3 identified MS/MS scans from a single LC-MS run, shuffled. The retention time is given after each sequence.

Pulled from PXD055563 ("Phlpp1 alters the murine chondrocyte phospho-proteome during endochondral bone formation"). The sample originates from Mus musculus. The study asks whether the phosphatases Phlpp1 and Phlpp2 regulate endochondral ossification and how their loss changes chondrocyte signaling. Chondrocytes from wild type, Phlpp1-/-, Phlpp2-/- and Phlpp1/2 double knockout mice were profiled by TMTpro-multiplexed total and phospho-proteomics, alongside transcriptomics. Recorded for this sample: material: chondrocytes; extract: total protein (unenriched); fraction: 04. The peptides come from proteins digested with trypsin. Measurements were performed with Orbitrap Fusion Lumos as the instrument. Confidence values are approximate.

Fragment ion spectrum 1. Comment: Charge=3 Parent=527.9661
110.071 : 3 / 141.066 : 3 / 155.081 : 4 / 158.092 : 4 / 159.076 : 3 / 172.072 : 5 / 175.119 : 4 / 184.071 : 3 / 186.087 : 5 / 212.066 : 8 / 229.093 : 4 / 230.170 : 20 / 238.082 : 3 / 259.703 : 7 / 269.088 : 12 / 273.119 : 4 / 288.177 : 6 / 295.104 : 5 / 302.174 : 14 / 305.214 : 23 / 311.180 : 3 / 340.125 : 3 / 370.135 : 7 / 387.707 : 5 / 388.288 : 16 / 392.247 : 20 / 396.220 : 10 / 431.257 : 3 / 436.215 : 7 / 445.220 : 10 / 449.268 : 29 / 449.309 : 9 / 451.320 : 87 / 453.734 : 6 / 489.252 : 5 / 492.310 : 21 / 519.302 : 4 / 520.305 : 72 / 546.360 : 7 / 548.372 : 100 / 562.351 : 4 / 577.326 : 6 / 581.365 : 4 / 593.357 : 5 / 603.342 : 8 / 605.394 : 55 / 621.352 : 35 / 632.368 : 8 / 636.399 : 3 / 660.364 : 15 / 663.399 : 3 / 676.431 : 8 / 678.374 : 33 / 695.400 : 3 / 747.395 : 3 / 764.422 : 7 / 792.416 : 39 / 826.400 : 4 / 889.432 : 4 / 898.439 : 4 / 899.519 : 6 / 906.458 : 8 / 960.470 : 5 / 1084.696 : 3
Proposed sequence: [+304.2071]-SGATGNNAGPK[+304.2071] (0.99)
Fragment matches:
- 451.320: y1 +K[+304.2071]
- 548.372: y2 +P
- 605.394: y3 +G
- 676.431: y4 +A
- 392.247: b1 +[+304.2071]-S
- 449.268: b2 +G
- 520.305: b3 +A
- 621.352: b4 +T
- 678.374: b5 +G
- 792.416: b6 +N
- 906.458: b7 +N
- 431.257: b2-H2O
- 603.342: b4-H2O
- 660.364: b5-H2O
- 889.432: b7-NH3
- 960.470: b8-NH3
- 492.310: a3
- 593.357: a4
- 764.422: a6
- 141.066: internal-TG-H2O
- 155.081: internal-GP
- 158.092: internal-NA-CO
- 159.076: internal-TG
- 172.072: internal-GN
- 186.087: internal-NA
- 229.093: internal-NN
- 273.119: internal-TGN
- 305.214: tag ion
RT (min): 33.9

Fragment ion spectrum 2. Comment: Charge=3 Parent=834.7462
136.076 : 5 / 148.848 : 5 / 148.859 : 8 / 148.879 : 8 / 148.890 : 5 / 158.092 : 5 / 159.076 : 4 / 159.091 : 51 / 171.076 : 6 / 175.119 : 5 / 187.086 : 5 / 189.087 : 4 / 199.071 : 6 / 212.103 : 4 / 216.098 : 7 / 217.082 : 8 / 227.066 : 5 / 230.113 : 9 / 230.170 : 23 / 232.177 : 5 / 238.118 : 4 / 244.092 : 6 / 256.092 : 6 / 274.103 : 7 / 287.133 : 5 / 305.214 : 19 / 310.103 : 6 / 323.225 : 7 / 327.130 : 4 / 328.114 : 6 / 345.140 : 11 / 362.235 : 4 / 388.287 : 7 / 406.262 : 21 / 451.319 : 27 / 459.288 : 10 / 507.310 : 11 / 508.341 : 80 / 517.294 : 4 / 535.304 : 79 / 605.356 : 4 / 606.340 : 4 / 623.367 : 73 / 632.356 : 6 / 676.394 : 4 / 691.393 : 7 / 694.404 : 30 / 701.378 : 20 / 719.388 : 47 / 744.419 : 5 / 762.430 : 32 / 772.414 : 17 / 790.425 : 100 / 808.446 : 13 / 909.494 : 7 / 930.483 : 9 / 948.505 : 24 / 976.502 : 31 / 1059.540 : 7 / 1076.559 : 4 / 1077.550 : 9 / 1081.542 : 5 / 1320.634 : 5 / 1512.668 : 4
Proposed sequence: [+304.2071]-TEPSAWTQDTGDTNAN[+0.9840]GK[+304.2071] (0.99)
Fragment matches:
- 451.319: y1 +K[+304.2071]
- 508.341: y2 +G
- 623.367: y3 +N[+0.9840]
- 694.404: y4 +A
- 808.446: y5 +N
- 909.494: y6 +T
- 1081.542: y8 +GD
- 406.262: b1 +[+304.2071]-T
- 535.304: b2 +E
- 632.356: b3 +P
- 719.388: b4 +S
- 790.425: b5 +A
- 976.502: b6 +W
- 1077.550: b7 +T
- 1320.634: b9 +QD
- 605.356: y3-H2O
- 606.340: y3-NH3
- 676.394: y4-H2O
- 517.294: b2-H2O
- 701.378: b4-H2O
- 772.414: b5-H2O
- 1059.540: b7-H2O
- 507.310: a2
- 691.393: a4
- 762.430: a5
- 948.505: a6
- 159.076: internal-SA
- 189.087: internal-DT-CO
- 199.071: internal-DT-H2O
- 212.103: internal-TQ-H2O
- 216.098: internal-TN
- 217.082: internal-DT
- 230.113: internal-TQ
- 244.092: internal-QD
- 256.092: internal-DTG-H2O
- 274.103: internal-DTG
- 287.133: internal-TNA
- 327.130: internal-TQD-H2O
- 345.140: internal-TQD
- 159.091: imm. W
- 305.214: tag ion
RT (min): 64.4

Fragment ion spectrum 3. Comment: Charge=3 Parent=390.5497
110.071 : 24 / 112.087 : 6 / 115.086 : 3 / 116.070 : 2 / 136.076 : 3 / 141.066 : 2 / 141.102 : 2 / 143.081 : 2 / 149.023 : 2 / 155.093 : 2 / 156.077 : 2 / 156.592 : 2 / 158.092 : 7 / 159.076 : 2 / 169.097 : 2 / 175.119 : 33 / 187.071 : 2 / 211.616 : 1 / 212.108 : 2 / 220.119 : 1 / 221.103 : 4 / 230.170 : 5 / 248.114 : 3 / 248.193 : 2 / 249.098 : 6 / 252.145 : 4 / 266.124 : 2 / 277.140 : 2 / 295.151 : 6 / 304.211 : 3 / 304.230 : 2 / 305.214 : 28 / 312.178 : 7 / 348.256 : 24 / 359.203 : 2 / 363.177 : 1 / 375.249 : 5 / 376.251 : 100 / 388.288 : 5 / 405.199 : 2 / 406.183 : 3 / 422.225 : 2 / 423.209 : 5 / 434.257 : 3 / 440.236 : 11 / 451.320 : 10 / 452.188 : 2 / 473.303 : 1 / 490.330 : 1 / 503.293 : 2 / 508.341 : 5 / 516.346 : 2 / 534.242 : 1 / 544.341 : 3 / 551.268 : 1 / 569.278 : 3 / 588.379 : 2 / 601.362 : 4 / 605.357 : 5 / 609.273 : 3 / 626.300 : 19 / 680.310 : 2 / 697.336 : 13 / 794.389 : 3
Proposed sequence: [+304.2071]-APAGEQHR (0.99)
Fragment matches:
- 175.119: y1 +R
- 312.178: y2 +H
- 156.592: y2++
- 440.236: y3 +Q
- 569.278: y4 +E
- 626.300: y5 +G
- 697.336: y6 +A
- 794.389: y7 +P
- 376.251: b1 +[+304.2071]-A
- 473.303: b2 +P
- 544.341: b3 +A
- 601.362: b4 +G
- 158.092: y1-NH3
- 295.151: y2-NH3
- 422.225: y3-H2O
- 423.209: y3-NH3
- 212.108: y3-NH3++
- 551.268: y4-H2O
- 609.273: y5-NH3
- 680.310: y6-NH3
- 348.256: a1
- 516.346: a3
- 141.102: internal-PA-CO
- 159.076: internal-GE-CO
- 169.097: internal-PA
- 187.071: internal-GE
- 266.124: internal-QH
- 452.188: internal-GEQH
- 110.071: imm. H
- 112.087: imm. R-NH3
- 305.214: tag ion
RT (min): 16.5